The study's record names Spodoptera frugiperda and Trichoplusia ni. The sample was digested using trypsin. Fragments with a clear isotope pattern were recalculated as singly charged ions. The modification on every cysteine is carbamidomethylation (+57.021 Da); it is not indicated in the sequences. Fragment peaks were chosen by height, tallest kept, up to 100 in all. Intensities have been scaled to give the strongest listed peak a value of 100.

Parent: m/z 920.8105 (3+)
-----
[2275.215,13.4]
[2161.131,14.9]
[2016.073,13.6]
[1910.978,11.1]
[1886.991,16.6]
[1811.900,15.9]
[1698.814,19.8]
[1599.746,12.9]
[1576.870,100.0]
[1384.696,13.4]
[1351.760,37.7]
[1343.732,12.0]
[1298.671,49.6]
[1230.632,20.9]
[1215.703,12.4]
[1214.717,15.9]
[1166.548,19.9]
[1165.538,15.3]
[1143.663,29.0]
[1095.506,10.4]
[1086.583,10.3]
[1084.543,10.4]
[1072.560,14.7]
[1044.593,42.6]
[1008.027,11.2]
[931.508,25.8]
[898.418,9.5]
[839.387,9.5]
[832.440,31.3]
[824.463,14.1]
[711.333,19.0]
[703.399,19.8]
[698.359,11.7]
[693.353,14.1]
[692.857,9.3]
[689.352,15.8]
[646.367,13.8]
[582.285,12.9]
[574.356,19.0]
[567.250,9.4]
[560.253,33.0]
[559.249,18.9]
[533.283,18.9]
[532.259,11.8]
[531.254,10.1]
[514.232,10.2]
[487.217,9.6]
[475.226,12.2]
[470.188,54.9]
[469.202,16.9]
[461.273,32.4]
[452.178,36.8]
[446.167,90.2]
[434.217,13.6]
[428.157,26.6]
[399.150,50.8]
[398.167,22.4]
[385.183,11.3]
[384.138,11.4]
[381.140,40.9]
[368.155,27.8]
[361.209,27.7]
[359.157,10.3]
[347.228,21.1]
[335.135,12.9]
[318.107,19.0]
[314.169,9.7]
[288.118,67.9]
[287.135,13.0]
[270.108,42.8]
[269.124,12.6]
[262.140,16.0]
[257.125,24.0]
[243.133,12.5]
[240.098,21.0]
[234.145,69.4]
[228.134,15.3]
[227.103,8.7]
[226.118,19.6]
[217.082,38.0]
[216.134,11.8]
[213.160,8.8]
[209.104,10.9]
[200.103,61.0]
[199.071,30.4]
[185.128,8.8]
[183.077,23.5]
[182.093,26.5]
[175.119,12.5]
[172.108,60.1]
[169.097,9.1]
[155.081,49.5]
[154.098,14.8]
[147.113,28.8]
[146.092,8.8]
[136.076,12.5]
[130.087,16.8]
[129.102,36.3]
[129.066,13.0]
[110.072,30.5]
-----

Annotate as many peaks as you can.
y1 147.113, y2 234.145, y3 347.228, y4 461.273, y5 574.356, y6 703.399, y7 832.440, y8 931.508, y9 1044.593, y10 1143.663, y12 1351.760, y14 1576.870, y15++ 824.463, y19 2161.131, b2 200.103, b3 287.135, b5 487.217, y1-H2O 129.102, y1-NH3 130.087, y2-H2O 216.134, y17-NH3 1886.991, y18-NH3++ 1008.027, y19-NH3++ 1072.560, b2-H2O 182.093, b2-NH3 183.077, b3-H2O 269.124, b3-NH3 270.108, b4-H2O 398.167, b4-NH3 399.150, b5-H2O 469.202, b5-NH3 470.188, b6-H2O 582.285, b7-H2O 711.333, b8-H2O 839.387, b10-H2O 1095.506, b11-H2O 1166.548, b15-H2O 1599.746, b16-H2O 1698.814, b17-H2O 1811.900, b18-H2O 1910.978, a2 172.108, internal AP 169.097, internal AL 185.128, internal SE-H2O 199.071, internal HA 209.104, internal VL 213.160, internal SE 217.082, internal PQ 226.118, internal LN 228.134, internal LE 243.133, internal QQ 257.125, internal ASE 288.118, internal EAL 314.169, internal ASEA 359.157, internal QQQ 385.183, internal APQH 434.217, internal PQHAV 533.283, internal PQHAVL 646.367, imm H 110.072

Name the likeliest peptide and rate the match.
QASEALEQQQAPQHAVLVEELNISK (high)

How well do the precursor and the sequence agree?
+0.2 ppm, based on a calculated m/z of 920.8103.

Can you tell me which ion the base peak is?
The peak at m/z 1576.870 is assigned to y14, which represents the last 14 residues (PQHAVLVEELNISK), charge 1+.